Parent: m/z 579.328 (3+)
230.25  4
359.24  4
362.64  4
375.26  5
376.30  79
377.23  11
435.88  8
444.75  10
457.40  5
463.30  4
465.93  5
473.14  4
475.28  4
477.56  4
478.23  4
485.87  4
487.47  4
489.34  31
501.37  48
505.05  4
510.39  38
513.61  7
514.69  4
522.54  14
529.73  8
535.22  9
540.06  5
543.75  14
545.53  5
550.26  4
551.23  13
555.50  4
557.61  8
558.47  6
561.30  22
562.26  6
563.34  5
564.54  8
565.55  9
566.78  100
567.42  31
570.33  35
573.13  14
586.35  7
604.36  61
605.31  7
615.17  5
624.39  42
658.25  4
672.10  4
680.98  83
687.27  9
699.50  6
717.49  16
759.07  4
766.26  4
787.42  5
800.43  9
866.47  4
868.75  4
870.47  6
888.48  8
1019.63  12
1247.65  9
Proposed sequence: [TMT6plex]-SMLPETMIDLK[TMT6plex] (confidence 99%)
Modified residues: a TMT 6/10/11-plex tag on the N-terminus and a TMT 6/10/11-plex tag on K11; Calculated mass: 1734.9666 Da; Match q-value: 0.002; Termini: one end was not made by the enzyme; Order not shown by the fragments: S1-L3
Fragment annotation: {"y1": 376.30, "y2": 489.34, "y3": 604.36, "y4": 717.49, "y6²⁺": 475.28, "y7²⁺": 540.06, "b3": 561.30, "b4": 658.25, "b5": 787.42, "b6": 888.48, "b6²⁺": 444.75, "b7": 1019.63, "b7²⁺": 510.39, "b8²⁺": 566.78, "b9": 1247.65, "b9²⁺": 624.39, "b10²⁺": 680.98, "y3-H2O": 586.35, "y4-H2O": 699.50, "b6-H2O": 870.47, "b6-H2O²⁺": 435.88, "b7-H2O²⁺": 501.37, "y1 iso1": 377.23, "b3 iso1": 562.26, "y3 iso1": 605.31}

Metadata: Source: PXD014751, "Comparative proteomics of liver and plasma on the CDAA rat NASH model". The sample under study is from Rattus norvegicus. The sample: strain: Han Wistar (RjHan:WI); time: 12 weeks on diet; diet: CDAA and CSAA animals mixed in one TMT plex. Cleavage enzyme: trypsin. Fragment spectra were generated by CID and measured on Orbitrap Fusion Lumos. Expect fragment mass errors of up to 0.5 m/z.